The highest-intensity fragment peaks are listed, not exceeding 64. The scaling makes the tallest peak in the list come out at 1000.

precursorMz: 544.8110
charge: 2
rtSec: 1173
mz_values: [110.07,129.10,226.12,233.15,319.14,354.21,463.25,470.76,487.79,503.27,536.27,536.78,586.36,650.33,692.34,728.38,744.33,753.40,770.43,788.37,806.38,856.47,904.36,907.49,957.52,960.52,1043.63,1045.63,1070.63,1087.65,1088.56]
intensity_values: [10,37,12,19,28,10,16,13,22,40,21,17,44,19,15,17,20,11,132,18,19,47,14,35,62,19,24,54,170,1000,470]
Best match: KKMDPQKTL
Confidence: 0.90
Alternatives: none in contention
Formula: C47H85N13O14S
Explained intensity: 11%
Cleavages seen: 5 of 8
Taxon: Homo sapiens
Peak annotations:
- b8, 957.52
- b7, 856.47
- y5, 586.36
- b4, 503.27
- y2, 233.15
- y8, 960.52
- b6, 728.38
- b8-NH3²⁺, 470.76

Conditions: The sample derives from Homo sapiens. Sample details: material: primary tumor tissue (colon); clinical group: colorectal adenocarcinoma; extract: HLA class I peptides (W6/32 immunoprecipitation). Peptides analyzed as is, no protease digest. Instrument = Orbitrap Ascend.